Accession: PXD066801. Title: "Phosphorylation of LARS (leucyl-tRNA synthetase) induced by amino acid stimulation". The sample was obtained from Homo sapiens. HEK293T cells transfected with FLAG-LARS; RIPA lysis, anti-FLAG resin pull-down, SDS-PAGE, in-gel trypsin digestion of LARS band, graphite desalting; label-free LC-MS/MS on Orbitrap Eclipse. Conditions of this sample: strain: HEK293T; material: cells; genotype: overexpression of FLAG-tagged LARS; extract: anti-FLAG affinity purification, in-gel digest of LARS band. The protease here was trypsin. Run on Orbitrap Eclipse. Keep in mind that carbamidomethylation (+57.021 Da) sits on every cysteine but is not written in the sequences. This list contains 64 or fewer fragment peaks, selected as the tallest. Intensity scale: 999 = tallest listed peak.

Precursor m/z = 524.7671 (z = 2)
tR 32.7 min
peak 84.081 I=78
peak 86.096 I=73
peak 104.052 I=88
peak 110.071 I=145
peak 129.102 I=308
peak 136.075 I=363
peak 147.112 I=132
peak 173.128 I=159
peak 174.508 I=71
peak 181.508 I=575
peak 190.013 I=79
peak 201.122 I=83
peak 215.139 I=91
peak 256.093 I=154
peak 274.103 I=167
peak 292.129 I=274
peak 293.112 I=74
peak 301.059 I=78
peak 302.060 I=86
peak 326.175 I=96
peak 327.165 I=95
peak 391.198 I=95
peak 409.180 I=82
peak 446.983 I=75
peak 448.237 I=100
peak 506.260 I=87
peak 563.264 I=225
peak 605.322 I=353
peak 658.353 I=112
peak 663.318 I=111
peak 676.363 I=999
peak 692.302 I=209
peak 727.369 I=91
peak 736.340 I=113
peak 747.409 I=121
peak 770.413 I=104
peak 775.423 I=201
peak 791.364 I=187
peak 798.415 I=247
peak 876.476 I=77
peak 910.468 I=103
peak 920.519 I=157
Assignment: GDTVATLSER
Confidence: 99%
PTMs: none
Monoisotopic mass: 1047.5197 Da
Precursor mass error: -0.0 ppm
Matched intensity: 33%
Backbone bonds with an ion: 5 of 9
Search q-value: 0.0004
Source protein: Trifunctional purine biosynthetic protein adenosine-3 (GART, P22102)
Residues: 966-975
Taxon: Homo sapiens
Measured neutral mass: 1047.520 Da
Residues whose order the peaks leave open: G1-D2, T6-L7, S8-R10
Annotated peaks: L/I immonium 86.096, b3-H2O 256.093, b3 274.103, y3 391.198, y5 605.322, b7 658.353, y6 676.363, b8-H2O 727.369, y7 775.423, y8 876.476